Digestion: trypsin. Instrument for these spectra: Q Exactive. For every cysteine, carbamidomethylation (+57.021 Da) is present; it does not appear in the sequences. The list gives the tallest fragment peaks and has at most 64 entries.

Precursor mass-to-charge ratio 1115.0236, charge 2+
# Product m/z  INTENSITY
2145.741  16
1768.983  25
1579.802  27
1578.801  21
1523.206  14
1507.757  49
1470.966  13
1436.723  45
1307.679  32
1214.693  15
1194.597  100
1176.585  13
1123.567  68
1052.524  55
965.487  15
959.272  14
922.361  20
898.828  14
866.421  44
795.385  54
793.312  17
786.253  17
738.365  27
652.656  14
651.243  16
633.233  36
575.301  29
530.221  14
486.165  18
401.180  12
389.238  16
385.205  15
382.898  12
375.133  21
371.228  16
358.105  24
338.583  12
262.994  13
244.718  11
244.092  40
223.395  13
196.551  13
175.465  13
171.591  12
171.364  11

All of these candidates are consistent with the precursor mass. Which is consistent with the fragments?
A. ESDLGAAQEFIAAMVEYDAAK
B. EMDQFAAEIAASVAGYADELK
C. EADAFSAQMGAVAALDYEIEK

EMDQFAAEIAASVAGYADELK, candidate B. Matching b and y ions: 1 for A, 16 for B and 1 for C.

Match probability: 0.99
Marked peaks:
389.24 → y3
575.30 → y5
738.37 → y6
795.39 → y7
866.42 → y8
965.49 → y9
1052.52 → y10
1123.57 → y11
1194.60 → y12
1307.68 → y13
1436.72 → y14
1507.76 → y15
1578.80 → y16
651.24 → b5
793.31 → b7
922.36 → b8
371.23 → y3-H2O
1176.59 → y12-H2O
358.11 → b3-H2O
486.17 → b4-H2O
633.23 → b5-H2O
244.09 → int. DQ
375.13 → int. MDQ
385.21 → int. AAEI
1579.80 → y16 13C